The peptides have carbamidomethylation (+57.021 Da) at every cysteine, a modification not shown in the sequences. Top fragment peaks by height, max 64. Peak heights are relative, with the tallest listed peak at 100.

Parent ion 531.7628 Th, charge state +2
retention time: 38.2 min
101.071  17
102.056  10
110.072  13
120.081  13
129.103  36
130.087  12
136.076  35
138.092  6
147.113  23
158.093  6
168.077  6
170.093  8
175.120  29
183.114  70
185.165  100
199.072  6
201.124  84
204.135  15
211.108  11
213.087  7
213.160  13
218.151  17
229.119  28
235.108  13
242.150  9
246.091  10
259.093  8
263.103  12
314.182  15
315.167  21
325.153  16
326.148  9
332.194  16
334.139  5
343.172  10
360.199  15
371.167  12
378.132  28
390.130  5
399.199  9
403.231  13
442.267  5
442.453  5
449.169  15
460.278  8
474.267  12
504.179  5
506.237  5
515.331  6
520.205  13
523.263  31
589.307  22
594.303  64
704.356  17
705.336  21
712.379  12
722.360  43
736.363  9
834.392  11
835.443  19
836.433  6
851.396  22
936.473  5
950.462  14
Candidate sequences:
  EVNMEELAK | high, 99%
Elemental formula: C44H75N11O17S
Precursor mass error: +4.5 ppm
Share of listed intensity explained: 24%
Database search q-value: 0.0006
Protein: Flagellar motor switch protein FliG (fliG, A0A0B7GV22)
Residues: 273-281
Neutral mass: 1061.511 Da
Labelled peaks: 102.056 [a1] | 129.103 [y1-18] | 130.087 [y1-17] | 147.113 [y1] | 201.124 [a2] | 211.108 [b2-18] | 218.151 [y2] | 229.119 [b2] | 315.167 [a3] | 325.153 [b3-18] | 442.267 [y4-18] | 460.278 [y4] | 504.179 [internal NMEE]

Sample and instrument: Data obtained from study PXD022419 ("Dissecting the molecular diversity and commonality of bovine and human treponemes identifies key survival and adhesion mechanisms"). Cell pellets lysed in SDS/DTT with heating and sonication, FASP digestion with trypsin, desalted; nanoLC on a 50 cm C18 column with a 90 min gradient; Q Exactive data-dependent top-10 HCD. Sample conditions: material: cell pellet. Proteins were digested with trypsin. Acquired on Q Exactive.